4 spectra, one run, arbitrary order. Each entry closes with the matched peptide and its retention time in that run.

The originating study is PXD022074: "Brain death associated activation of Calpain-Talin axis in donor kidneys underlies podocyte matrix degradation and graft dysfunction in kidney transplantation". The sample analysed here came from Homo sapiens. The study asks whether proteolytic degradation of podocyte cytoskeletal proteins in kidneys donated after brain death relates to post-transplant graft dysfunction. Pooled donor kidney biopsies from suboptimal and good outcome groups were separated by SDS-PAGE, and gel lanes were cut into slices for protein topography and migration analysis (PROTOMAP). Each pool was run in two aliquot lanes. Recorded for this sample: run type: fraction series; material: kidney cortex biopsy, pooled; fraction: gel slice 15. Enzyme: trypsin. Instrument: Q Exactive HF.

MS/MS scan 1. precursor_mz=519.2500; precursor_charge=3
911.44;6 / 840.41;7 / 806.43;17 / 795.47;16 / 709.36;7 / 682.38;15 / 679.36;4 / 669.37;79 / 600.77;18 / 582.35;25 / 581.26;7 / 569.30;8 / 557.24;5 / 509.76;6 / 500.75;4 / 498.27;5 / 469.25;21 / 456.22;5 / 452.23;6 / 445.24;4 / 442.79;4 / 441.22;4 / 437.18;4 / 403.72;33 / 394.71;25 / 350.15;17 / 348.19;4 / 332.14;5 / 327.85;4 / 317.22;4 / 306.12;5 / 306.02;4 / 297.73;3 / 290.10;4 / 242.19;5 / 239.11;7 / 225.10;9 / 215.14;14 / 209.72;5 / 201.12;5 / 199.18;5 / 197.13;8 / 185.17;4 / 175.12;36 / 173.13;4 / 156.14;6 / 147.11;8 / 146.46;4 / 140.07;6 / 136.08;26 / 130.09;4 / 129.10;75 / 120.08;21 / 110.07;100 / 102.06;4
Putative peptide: ELLSSDAMKEYNR - 99%
Assignments: 175.12 y1 | 136.08 imm(Y) | 600.77 y10 2+ | 215.14 a2 | 709.36 y5 | 581.26 y4 | 840.41 y6 | 452.23 y3 | 911.44 y7 | 456.22 y7 2+ | 557.24 y9 2+ | 102.06 a1
tR = 39.8 min

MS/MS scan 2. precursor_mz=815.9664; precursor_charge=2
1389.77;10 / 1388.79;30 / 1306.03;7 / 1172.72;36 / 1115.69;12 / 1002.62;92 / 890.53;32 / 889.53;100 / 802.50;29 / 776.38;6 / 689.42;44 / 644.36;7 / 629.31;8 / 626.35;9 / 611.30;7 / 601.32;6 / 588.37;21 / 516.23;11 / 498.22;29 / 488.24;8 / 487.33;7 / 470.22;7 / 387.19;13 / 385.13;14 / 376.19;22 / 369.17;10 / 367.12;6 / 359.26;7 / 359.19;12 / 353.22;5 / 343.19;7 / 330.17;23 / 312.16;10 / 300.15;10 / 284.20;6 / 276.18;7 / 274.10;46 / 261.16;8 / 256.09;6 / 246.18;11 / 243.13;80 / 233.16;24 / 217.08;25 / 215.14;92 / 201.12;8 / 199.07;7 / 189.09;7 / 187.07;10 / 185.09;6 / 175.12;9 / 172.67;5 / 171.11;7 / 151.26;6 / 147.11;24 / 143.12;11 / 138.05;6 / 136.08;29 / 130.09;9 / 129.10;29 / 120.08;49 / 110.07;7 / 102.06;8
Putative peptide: IESEGLLSLTTQLVK - 99%
Assignments: 889.53 y8 | 215.14 a2 | 1002.62 y9 | 243.13 b2 | 274.10 internal SEG | 689.42 y6 | 1172.72 y11 | 1388.79 y13 | 129.10 y1-H2O | 498.22 b5-H2O | 802.50 y7 | 217.08 internal ES | 147.11 y1 | 330.17 b3 | 588.37 y5 | 387.19 internal SEGL | 143.12 internal GL-CO | 246.18 y2 | 516.23 b5 | 300.15 internal EGL | 312.16 b3-H2O | 187.07 internal EG | 130.09 y1-NH3 | 201.12 internal LS | 629.31 b6 | 102.06 imm(E) | 488.24 a5 | 611.30 b6-H2O | 171.11 internal GL | 487.33 y4 | 359.26 y3 | 199.07 internal ES-H2O | 343.19 internal TQL | 189.09 internal ES-CO | 256.09 internal SEG-H2O | 284.20 internal GLL
tR = 67.2 min

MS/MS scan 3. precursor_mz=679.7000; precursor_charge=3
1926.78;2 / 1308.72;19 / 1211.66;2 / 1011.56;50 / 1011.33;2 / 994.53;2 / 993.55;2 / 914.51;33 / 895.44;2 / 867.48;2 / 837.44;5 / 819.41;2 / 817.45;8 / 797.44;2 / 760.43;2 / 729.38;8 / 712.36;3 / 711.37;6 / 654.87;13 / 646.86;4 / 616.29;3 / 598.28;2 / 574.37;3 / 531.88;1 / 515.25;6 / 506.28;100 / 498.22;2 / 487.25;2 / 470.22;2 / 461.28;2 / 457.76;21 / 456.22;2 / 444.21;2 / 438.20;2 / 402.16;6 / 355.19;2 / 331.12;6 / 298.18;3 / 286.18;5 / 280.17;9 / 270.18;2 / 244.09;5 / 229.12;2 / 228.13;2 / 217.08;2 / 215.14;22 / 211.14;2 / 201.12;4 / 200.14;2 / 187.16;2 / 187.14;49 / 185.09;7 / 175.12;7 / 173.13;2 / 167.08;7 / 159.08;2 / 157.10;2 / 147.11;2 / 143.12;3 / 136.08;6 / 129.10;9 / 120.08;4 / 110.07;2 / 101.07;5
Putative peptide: TLASENIPSLPPGGELASKR - 90%
Assignments: 506.28 y10 2+ | 1011.56 y10 | 187.14 a2 | 914.51 y9 | 215.14 b2 | 457.76 y9 2+ | 1308.72 y13 | 654.87 y13 2+ | 280.17 internal IPS-H2O | 729.38 b7 | 817.45 y8 | 167.08 internal PS-H2O | 175.12 y1 | 185.09 internal PS | 711.37 b7-H2O | 331.12 internal SEN | 402.16 internal ASEN | 244.09 internal EN | 286.18 b3 | 201.12 internal SL | 616.29 b6 | 298.18 internal IPS | 574.37 y5 | 712.36 b7-NH3 | 598.28 b6-H2O | 200.14 internal NI-CO | 228.13 internal NI | 217.08 internal SE | 994.53 y10-NH3 | 438.20 internal PPGGE | 211.14 internal IP | 173.13 internal SL-CO | 993.55 y10-H2O | 461.28 y4 | 159.08 internal AS | 157.10 internal PS-CO | 355.19 b4-H2O | 760.43 y7 | 1211.66 y12
tR = 47.0 min

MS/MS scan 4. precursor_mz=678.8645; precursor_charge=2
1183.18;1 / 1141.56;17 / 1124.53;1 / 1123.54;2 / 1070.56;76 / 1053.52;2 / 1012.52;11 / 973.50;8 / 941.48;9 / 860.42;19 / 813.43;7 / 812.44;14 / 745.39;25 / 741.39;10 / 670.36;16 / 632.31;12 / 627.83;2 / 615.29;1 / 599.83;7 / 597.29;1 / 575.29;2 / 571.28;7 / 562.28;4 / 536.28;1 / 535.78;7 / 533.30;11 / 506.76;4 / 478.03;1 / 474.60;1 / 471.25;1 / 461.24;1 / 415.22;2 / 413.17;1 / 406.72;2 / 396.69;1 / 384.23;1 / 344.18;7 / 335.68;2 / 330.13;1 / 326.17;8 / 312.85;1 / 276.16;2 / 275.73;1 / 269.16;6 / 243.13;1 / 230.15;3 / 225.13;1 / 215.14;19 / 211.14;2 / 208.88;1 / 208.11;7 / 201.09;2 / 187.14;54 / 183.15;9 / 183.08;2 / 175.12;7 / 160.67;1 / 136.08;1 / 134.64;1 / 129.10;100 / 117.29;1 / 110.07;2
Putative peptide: GTKPIDLGNGQTR - 99%
Assignments: 1070.56 y10 | 745.39 y7 | 860.42 y8 | 632.31 y6 | 973.50 y9 | 326.17 internal PID | 599.83 y11 2+ | 175.12 y1 | 535.78 y10 2+ | 269.16 b3-H2O | 276.16 y2 | 575.29 y5 | 461.24 y4 | 384.23 b4 | 615.29 y6-NH3
Probably co-isolated: TIEAEAAHGTVTR (2+, m/z 678.35): 215.14 b2 | 344.18 b3 | 533.30 y5 | 670.36 y6 | 812.44 y8 | 941.48 y9 | 1012.52 y10 | 1141.56 y11
tR = 27.5 min